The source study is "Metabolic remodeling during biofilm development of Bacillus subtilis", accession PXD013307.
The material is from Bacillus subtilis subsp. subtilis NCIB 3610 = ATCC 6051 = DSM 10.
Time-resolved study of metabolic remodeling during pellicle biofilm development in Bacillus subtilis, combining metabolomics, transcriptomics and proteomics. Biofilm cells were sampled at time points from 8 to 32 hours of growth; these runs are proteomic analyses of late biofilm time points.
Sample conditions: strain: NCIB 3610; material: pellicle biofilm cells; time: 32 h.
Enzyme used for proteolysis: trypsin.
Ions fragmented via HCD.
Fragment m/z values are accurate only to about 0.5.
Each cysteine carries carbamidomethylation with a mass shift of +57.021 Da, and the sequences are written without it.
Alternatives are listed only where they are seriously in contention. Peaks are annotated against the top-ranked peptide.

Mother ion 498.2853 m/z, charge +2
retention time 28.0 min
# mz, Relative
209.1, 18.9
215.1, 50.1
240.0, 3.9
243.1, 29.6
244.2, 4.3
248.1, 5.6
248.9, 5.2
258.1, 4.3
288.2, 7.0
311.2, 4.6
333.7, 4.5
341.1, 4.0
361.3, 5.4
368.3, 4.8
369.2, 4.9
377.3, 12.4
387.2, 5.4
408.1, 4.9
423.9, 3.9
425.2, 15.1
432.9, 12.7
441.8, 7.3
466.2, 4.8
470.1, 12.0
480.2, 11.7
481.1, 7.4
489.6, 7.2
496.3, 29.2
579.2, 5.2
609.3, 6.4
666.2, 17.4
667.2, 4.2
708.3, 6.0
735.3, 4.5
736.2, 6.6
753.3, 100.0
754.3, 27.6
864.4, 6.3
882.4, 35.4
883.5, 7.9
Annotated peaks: y2 +IR 288.2 | y3 +H 425.2 | y4 +A 496.3 | y5 +I 609.3 | y6 +G 666.2 | y6^2 333.7 | y7 +S 753.3 | y7^2 377.3 | y8 +E 882.4 | y8^2 441.8 | b2 +IE 243.1 | b4 +SG 387.2 | b7 +IAH 708.3 | y7-H2O 735.3 | y8-H2O 864.4 | y8-H2O^2 432.9 | b4-H2O 369.2 | a2 215.1 | y6+i 667.2 | y7+i 754.3 | y8+i 883.5
Rank 1: IESGIAHIR
ID confidence: 0.99
Modifications: none
Chemical formula: C43H74N14O13
Mass error: +0.1 ppm
Share of listed intensity explained: 76%
Bonds covered: 7 of 8
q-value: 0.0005
Taxon: Bacillus subtilis